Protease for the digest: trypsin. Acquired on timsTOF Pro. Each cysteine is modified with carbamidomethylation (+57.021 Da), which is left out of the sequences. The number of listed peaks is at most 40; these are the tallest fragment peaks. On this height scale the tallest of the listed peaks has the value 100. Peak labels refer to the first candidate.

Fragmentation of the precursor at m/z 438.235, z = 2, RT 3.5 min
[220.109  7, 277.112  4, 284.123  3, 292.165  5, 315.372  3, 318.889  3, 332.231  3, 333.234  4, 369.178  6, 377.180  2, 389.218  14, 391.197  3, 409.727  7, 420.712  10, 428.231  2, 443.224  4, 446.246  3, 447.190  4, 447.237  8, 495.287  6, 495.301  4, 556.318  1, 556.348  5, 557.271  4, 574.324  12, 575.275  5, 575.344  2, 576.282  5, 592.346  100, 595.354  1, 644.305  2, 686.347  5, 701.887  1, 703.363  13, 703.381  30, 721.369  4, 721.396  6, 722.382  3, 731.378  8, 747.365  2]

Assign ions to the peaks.
* 284.12 = b_3
* 292.17 = internal-YK
* 332.23 = y_3
* 389.22 = internal-PYK
* 409.73 = y_7++
* 495.29 = y_4
* 592.35 = y_5
* 703.38 = y_6-H2O
* 721.40 = y_6

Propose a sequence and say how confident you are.
1. GPEPYKGK - 99%

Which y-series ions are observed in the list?
y3, y4, y5, y6 and y7.

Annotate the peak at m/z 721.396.
Assignment for m/z 721.396: y_6, i.e. the last 6 residues (EPYKGK), charge 1+.

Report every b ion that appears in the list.
b3.

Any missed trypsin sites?
1, C-terminal to K6.